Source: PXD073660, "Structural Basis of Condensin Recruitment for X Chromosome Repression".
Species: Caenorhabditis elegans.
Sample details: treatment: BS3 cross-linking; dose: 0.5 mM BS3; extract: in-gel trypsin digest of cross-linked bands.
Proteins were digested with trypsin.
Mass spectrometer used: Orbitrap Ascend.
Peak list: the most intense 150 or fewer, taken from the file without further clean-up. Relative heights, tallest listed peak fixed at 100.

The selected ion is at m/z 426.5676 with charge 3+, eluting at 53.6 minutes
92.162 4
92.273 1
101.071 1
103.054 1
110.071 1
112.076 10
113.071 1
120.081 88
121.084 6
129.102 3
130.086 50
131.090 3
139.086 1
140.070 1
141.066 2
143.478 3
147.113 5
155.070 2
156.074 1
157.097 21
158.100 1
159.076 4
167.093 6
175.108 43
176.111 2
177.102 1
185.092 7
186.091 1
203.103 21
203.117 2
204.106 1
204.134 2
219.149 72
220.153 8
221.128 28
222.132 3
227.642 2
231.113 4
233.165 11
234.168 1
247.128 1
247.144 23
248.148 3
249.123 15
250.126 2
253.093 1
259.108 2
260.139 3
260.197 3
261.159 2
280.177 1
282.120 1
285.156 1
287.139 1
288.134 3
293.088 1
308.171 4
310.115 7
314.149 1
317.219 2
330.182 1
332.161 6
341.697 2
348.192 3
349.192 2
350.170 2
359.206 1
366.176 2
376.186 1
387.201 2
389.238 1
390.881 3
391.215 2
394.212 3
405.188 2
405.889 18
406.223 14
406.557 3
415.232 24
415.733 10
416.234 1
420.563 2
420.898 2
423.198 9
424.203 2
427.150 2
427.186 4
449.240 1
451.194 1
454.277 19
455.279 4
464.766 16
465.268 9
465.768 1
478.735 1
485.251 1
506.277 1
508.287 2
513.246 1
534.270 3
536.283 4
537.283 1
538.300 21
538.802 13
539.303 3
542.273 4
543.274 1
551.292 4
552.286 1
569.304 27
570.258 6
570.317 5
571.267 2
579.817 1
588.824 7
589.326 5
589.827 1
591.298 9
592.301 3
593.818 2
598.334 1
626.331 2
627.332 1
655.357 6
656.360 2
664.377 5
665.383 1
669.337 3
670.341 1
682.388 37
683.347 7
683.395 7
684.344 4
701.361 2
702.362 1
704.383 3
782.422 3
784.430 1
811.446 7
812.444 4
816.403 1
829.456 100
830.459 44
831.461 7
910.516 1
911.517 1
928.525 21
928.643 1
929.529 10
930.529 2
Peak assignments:
mz,ion
147.113,y1 +K
260.197,y2 +L
454.277,y3 +H(+57.02)
227.642,y3(2+)
569.304,y4 +D
285.156,y4(2+)
682.388,y5 +L
341.697,y5(2+)
829.456,y6 +F
415.232,y6(2+)
928.525,y7 +V
464.766,y7(2+)
538.300,y8(2+) +F
588.824,y9(2+) +T
203.103,b2 +TT
350.170,b3 +F
449.240,b4 +V
129.102,y1-H2O
130.086,y1-NH3
551.292,y4-H2O
664.377,y5-H2O
811.446,y6-H2O
910.516,y7-H2O
579.817,y9-H2O(2+)
185.092,b2-H2O
332.161,b3-H2O
175.108,a2
420.563,parent-H2O(3+)
219.149,int. FV-CO
221.128,int. TF-CO
231.113,int. TF-H2O
233.165,int. FL-CO
247.144,int. FV
249.123,int. TF
261.159,int. FL
280.177,int. H(+57.02)L-CO
282.120,int. DH(+57.02)-CO
308.171,int. H(+57.02)L
310.115,int. DH(+57.02)
330.182,int. TFV-H2O
348.192,int. TFV
376.186,int. FLD
394.212,int. FVF
423.198,int. LDH(+57.02)
536.283,int. LDH(+57.02)L
110.071,immonium H
120.081,immonium F
121.084,immonium F M+1
131.090,y1-NH3 M+1
176.111,a2 M+1
204.106,b2 M+1
220.153,int. FV-CO M+1
222.132,int. TF-CO M+1
234.168,int. FL-CO M+1
248.148,int. FV M+1
250.126,int. TF M+1
415.733,y6(2+) M+1
416.234,y6(2+) M+2
420.898,parent-H2O(3+) M+1
424.203,int. LDH(+57.02) M+1
455.279,y3 M+1
465.268,y7(2+) M+1
465.768,y7(2+) M+2
537.283,int. LDH(+57.02)L M+1
538.802,y8(2+) M+1
539.303,y8(2+) M+2
589.326,y9(2+) M+1
589.827,y9(2+) M+2
665.383,y5-H2O M+1
683.395,y5 M+1
812.444,y6-H2O M+1
830.459,y6 M+1
831.461,y6 M+2
911.517,y7-H2O M+1
929.529,y7 M+1
930.529,y7 M+2
ID: TTFVFLDH(+57.02)LK
Match probability: 0.75
Not ruled out: none found
Observed mass: 1276.681 Da